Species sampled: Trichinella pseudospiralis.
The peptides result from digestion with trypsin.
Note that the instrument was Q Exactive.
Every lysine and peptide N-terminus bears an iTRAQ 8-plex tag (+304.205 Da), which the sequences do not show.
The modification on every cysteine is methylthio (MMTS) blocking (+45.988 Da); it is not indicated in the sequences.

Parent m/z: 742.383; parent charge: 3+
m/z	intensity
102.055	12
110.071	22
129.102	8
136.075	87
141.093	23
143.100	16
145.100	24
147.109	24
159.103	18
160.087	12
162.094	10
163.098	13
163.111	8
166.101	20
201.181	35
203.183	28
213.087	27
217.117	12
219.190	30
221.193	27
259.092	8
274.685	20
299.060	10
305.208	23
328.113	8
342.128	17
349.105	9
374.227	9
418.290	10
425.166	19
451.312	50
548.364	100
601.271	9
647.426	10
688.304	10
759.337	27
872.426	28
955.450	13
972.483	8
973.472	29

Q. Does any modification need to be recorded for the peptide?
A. No.

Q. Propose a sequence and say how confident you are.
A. CFSALTPDETYVPK
Confidence in the match: near certain, 99%
Other candidates: none

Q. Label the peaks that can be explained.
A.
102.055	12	immonium E
110.071	22	unassigned
129.102	8	unassigned
136.075	87	immonium Y
141.093	23	unassigned
143.100	16	unassigned
145.100	24	unassigned
147.109	24	unassigned
159.103	18	unassigned
160.087	12	unassigned
162.094	10	unassigned
163.098	13	unassigned
163.111	8	unassigned
166.101	20	unassigned
201.181	35	unassigned
203.183	28	unassigned
213.087	27	int(PD)
217.117	12	unassigned
219.190	30	unassigned
221.193	27	unassigned
259.092	8	unassigned
274.685	20	y_2^2
299.060	10	unassigned
305.208	23	tag ion
328.113	8	unassigned
342.128	17	int(PDE)
349.105	9	unassigned
374.227	9	unassigned
418.290	10	unassigned
425.166	19	unassigned
451.312	50	y_1
548.364	100	y_2
601.271	9	b_2
647.426	10	y_3
688.304	10	b_3
759.337	27	b_4
872.426	28	b_5
955.450	13	b_6-H2O
972.483	8	unassigned
973.472	29	b_6

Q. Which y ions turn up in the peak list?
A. y1, y2 and y3.